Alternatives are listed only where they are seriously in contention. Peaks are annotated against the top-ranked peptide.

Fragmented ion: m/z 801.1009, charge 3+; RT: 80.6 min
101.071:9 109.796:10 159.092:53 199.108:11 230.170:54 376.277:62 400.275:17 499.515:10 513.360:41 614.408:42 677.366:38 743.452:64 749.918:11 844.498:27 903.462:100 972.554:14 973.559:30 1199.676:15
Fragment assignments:
  903.462 y6
  743.452 b5
  376.277 y1
  230.170 tag ion
  159.092 immonium W
  614.408 b4
  513.360 b3
  677.366 y4
  844.498 b6
  400.275 b2
  1199.676 b9
  972.554 b7
  101.071 immonium Q
Match: (+229.16)-VALTETQLNLWPEGEDK(+229.16) (confidence 0.99)
Chemical formula: C102[13C]8H175N23[15N]2O34
Theoretical neutral mass: 2400.2942 Da
Precursor error: -5.6 ppm
Explained intensity: 88%
Bonds covered: 10 of 16
Protein's organism: Danio rerio
Residues the ladder does not order: V1-A2, L8-N9, L10-W11, P12-E13, G14-D16

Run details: Sample: Danio rerio. Conditions of this sample: material: testis; time: 21 days exposure. The proteins had been digested by trypsin. Analysis was carried out on Q Exactive.